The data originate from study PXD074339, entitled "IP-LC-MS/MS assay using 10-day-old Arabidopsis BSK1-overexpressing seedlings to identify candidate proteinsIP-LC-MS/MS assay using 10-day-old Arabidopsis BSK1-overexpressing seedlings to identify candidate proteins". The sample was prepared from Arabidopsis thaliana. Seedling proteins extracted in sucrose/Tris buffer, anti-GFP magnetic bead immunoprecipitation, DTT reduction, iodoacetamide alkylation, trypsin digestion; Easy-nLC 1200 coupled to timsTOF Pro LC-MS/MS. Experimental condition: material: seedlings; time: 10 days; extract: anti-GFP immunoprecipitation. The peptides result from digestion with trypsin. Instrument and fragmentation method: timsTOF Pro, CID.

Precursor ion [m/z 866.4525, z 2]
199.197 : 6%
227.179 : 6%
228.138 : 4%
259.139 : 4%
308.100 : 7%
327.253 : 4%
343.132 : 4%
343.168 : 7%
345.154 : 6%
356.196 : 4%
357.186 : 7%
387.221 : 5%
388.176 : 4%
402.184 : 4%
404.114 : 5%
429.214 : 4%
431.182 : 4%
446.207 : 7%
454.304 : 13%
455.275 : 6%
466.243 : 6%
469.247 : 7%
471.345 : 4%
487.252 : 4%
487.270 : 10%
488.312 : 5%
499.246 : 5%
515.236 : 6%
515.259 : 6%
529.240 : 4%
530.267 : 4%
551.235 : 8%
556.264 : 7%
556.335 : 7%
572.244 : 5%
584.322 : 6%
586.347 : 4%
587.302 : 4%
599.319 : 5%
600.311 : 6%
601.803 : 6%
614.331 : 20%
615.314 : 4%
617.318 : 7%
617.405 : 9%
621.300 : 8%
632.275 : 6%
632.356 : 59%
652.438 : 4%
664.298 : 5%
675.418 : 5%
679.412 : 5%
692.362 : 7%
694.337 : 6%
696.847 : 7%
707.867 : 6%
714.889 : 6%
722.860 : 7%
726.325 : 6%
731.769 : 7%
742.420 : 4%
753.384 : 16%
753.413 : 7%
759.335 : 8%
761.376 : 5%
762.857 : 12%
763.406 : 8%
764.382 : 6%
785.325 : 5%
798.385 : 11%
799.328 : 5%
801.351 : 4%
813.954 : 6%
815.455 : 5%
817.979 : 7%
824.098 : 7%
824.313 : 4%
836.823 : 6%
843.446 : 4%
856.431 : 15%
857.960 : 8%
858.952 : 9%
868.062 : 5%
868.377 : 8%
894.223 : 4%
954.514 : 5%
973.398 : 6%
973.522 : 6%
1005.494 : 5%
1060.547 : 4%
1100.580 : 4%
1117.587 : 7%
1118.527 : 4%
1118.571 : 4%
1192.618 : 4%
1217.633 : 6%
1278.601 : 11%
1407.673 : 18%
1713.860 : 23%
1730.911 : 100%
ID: IIVQC(+57.02)LNQMPSGMIK, 0.90
Chemical formula: C74H130N20O21S3
Cleavages seen: 5 of 14
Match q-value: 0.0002
Precursor neutral mass: 1730.890 Da
Identified fragments: 632.356 -> y6; 614.331 -> b5; 753.384 -> y13²⁺; 454.304 -> b4; 1278.601 -> y11; 857.960 -> precursor-NH3²⁺; 227.179 -> b2; 1005.494 -> y9; 615.314 -> y6-NH3; 1100.580 -> b9; 1118.571 -> y10